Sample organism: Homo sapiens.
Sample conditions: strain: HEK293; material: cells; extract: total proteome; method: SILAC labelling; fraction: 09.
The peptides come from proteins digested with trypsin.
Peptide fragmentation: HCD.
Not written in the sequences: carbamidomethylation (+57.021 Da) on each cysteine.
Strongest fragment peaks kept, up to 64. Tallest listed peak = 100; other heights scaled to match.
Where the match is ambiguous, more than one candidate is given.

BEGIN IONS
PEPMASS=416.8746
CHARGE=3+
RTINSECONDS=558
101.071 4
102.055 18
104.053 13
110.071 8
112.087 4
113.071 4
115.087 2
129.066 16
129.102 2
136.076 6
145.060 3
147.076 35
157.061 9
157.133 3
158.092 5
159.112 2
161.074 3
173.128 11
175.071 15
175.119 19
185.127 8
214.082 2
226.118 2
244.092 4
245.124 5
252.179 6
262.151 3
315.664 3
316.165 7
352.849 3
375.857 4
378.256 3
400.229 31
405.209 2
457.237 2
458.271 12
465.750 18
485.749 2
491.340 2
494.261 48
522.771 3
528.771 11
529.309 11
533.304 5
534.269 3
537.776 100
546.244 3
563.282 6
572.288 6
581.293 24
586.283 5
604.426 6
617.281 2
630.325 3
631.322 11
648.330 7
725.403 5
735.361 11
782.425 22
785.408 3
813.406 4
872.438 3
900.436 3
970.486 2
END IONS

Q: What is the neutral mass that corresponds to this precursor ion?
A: Multiplying (m/z − 1.00728) by 3 gives a neutral mass of 1247.602 Da.

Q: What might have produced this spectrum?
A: SSSGMGGRAPVSR - 99%

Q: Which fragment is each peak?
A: {"M immonium": 104.053, "R-NH3 immonium": 112.087, "internal SG": 145.060, "a(2)": 147.076, "b(2)-H2O": 157.061, "y(1)-NH3": 158.092, "b(2)": 175.071, "y(1)": 175.119, "b(3)-H2O": 244.092, "y(2)-NH3": 245.124, "y(2)": 262.151, "y(8)^2": 400.229, "y(9)-NH3^2": 457.237, "y(4)": 458.271, "y(9)^2": 465.750, "y(10)-NH3^2": 485.749, "y(10)^2": 494.261, "y(11)-H2O^2": 528.771, "y(5)": 529.309, "y(11)^2": 537.776, "y(12)-H2O^2": 572.288, "y(12)^2": 581.293, "y(7)-NH3": 725.403, "y(8)-NH3": 782.425, "y(10)-NH3": 970.486}